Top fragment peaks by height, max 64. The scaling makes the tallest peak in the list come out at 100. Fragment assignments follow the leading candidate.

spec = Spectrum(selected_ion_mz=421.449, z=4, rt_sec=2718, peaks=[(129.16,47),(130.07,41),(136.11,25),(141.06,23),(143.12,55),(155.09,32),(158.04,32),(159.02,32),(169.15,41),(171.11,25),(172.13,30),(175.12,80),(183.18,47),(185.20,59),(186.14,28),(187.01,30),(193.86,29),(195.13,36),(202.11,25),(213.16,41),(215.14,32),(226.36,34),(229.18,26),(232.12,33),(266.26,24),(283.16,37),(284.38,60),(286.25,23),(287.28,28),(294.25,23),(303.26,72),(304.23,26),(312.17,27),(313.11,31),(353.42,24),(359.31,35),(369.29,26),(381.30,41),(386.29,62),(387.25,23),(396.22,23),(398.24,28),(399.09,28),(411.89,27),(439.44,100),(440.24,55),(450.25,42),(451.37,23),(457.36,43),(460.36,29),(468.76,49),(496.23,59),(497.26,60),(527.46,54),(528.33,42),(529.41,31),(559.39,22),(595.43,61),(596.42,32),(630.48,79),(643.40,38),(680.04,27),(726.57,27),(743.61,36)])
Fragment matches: immonium W 159.02; y1+ 175.12; y2+ 232.12; y3+ 303.26; b8++ 439.44; y4+ 450.25; b4+ or y10++ 496.23; b14++ 726.57
Assignment: DWHGVPGQVDAAM(+15.99)AGR - very likely
PTMs: oxidation on M13
Formula: C71H107N23O23S
Monoisotopic mass: 1681.7631 Da
Matched intensity: 18%
Cleavages seen: 5 of 15
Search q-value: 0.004
Taxon: Homo sapiens

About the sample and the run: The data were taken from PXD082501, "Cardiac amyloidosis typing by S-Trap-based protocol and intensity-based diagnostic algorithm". This one is from Homo sapiens. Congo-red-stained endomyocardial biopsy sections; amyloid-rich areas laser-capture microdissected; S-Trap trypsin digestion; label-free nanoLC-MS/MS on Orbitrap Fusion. Conditions of this sample: material: endomyocardial biopsy, amyloid-rich microdissected area; clinical group: cardiac amyloidosis; extract: S-Trap tryptic digest. The proteins were cleaved with trypsin. Precursors were fragmented using HCD; instrument: Orbitrap Fusion. Fragment tolerance: 0.5 m/z.